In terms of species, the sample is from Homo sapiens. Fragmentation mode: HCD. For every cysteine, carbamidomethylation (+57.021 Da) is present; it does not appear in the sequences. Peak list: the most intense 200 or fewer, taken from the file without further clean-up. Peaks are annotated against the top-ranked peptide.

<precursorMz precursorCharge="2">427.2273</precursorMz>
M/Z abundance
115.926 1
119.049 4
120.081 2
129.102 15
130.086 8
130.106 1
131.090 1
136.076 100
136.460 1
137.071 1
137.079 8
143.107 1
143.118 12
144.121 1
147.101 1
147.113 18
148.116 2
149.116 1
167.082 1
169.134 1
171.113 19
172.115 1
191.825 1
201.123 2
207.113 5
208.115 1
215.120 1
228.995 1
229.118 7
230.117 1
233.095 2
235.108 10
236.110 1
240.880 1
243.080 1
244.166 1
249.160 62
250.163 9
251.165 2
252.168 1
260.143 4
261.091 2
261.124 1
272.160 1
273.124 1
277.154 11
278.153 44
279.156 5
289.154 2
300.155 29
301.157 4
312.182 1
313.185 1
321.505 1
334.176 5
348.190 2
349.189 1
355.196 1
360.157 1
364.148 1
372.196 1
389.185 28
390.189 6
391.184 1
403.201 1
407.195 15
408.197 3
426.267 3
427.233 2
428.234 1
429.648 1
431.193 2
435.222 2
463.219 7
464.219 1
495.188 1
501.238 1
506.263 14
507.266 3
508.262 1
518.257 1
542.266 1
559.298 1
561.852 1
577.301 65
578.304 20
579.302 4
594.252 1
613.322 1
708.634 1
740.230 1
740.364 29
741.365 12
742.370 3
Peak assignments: 136.08 (imm. Y), 577.30 (y5), 249.16 (a2), 278.15 (y2), 740.36 (y6), 300.16 (int AVE), 389.19 (y3-H2O), 578.30 (y5 iso1), 171.11 (int AV), 147.11 (y1), 407.20 (y3), 129.10 (y1-H2O), 506.26 (y4), 741.37 (y6 iso1), 143.12 (int AV-CO), 277.15 (b2), 235.11 (int YA), 250.16 (a2 iso1), 137.08 (imm. Y iso1), 130.09 (y1-NH3), 229.12 (int VE), 463.22 (int YAVE), 390.19 (y3-H2O iso1), 334.18 (int YAV), 279.16 (y2 iso1), 207.11 (int YA-CO), 260.14 (y2-H2O), 301.16 (int AVE iso1), 742.37 (y6 iso2), 507.27 (y4 iso1), 408.20 (y3 iso1), 431.19 (int AVEM), 261.09 (int EM), 233.10 (int EM-CO), 348.19 (b3), 251.17 (a2 iso2), 148.12 (y1 iso1), 201.12 (int VE-CO), 289.15 (y5(2+)), 172.12 (int AV iso1), 464.22 (int YAVE iso1), 360.16 (int VEM), 236.11 (int YA iso1), 130.11 (y1-H2O iso1), 131.09 (y1-NH3 iso1), 144.12 (int AV-CO iso1), 349.19 (b3 iso1), 208.12 (int YA-CO iso1), 252.17 (a2 iso3), 243.08 (int EM-H2O), 261.12 (y2-NH3)
Shortlist:
1) LYAVEMK 99%
Modifications: none; Bonds covered: 6 of 6; From protein: Omega-amidase NIT2 (NIT2, Q9NQR4); Position in protein: 268-274; Species: Homo sapiens